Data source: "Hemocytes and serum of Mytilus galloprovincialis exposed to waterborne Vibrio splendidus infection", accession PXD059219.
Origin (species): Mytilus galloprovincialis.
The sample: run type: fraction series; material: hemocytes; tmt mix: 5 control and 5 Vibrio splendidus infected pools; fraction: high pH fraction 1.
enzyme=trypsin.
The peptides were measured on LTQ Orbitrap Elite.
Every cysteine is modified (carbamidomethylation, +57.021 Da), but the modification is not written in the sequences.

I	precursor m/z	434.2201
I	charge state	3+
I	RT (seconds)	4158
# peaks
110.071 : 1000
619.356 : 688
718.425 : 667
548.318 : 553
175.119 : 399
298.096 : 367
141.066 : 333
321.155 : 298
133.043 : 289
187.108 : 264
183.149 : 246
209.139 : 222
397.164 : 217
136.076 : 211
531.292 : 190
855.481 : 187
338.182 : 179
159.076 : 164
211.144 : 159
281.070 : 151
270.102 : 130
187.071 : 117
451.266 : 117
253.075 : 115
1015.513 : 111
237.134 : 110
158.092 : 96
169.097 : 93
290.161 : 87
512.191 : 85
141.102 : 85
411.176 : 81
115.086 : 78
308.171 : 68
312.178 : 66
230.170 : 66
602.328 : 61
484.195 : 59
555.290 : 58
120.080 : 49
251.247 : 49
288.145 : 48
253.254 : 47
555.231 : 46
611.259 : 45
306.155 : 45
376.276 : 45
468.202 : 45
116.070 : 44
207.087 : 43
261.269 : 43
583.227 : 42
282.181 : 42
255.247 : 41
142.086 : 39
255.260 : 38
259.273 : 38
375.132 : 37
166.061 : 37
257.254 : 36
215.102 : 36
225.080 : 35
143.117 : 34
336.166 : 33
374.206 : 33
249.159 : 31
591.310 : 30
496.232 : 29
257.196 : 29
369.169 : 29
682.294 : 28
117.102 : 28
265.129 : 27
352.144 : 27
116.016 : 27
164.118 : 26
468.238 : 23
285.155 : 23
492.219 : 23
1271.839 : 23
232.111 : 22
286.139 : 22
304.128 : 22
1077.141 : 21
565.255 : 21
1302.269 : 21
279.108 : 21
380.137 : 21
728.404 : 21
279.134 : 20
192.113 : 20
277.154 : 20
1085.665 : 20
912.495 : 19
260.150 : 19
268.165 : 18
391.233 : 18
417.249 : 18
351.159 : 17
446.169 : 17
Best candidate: ADVCHVAPIYR
Reliability: 0.99
Molecular formula: C57H89N17O16S | Calculated mass: 1299.6394 Da | Precursor error: -0.7 ppm | Explained intensity: 76% | Bond coverage: 9 of 10 | Protein: P-type domain-containing protein (MGAL_10B026390, A0A8B6FNS5) | Position in protein: 19-29 | Species: Mytilus galloprovincialis | Observed mass: 1299.638 Da | Residues the ladder does not order: A1-D2
Peak assignments: 175.119 = y1, 338.182 = y2, 451.266 = y3, 548.318 = y4, 619.356 = y5, 718.425 = y6, 855.481 = y7, 1015.513 = y8, 187.071 = b2, 286.139 = b3, 446.169 = b4, 583.227 = b5, 682.294 = b6, 158.092 = y1-NH3, 321.155 = y2-NH3, 531.292 = y4-NH3, 602.328 = y5-NH3, 159.076 = a2, 555.231 = a5, 141.102 = internal AP-CO, 169.097 = internal AP, 183.149 = internal PI-CO, 187.108 = internal DV-CO, 209.139 = internal HV-CO, 211.144 = internal PI, 215.102 = internal DV, 237.134 = internal HV, 249.159 = internal IY-CO, 268.165 = internal VAP, 270.102 = internal CH-CO, 277.154 = internal IY, 282.181 = internal API, 298.096 = internal CH, 308.171 = internal HVA, 374.206 = internal PIY, 375.132 = internal DVC, 397.164 = internal VCH, 468.202 = internal CHVA, 496.232 = internal VCHV, 512.191 = internal DVCH, 110.071 = imm. H, 133.043 = imm. C(cam), 136.076 = imm. Y